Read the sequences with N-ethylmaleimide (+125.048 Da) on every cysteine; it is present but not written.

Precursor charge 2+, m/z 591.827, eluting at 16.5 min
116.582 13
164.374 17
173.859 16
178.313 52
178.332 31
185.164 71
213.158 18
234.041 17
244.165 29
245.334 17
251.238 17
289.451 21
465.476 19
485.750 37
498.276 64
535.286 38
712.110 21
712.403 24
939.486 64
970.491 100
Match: LVEESRPQPK
Confidence: very likely, 90%
Mods: none
Calculated monoisotopic mass: 1181.6404 Da
Explained intensity: 55%
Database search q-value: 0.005
Neutral mass: 1181.639 Da
Assignments:
116.582 13 unassigned
164.374 17 unassigned
173.859 16 unassigned
178.313 52 unassigned
178.332 31 unassigned
185.164 71 a2
213.158 18 b2
234.041 17 unassigned
244.165 29 y2
245.334 17 unassigned
251.238 17 unassigned
289.451 21 unassigned
465.476 19 unassigned
485.750 37 y8++
498.276 64 unassigned
535.286 38 y9++
712.110 21 unassigned
712.403 24 y6
939.486 64 b8
970.491 100 y8

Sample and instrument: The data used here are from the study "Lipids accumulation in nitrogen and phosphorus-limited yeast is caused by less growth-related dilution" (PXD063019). Species in the dataset: Yarrowia lipolytica and Rhodotorula toruloides. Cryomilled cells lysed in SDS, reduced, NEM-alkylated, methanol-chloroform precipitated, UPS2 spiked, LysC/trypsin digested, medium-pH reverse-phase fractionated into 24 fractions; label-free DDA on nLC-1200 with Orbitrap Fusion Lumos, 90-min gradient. Sample conditions: strain: IFO0880; material: cells; method: label-free data-dependent acquisition, Orbitrap Fusion Lumos. Proteins were cut into peptides with trypsin. For these spectra the fragmentation method was HCD.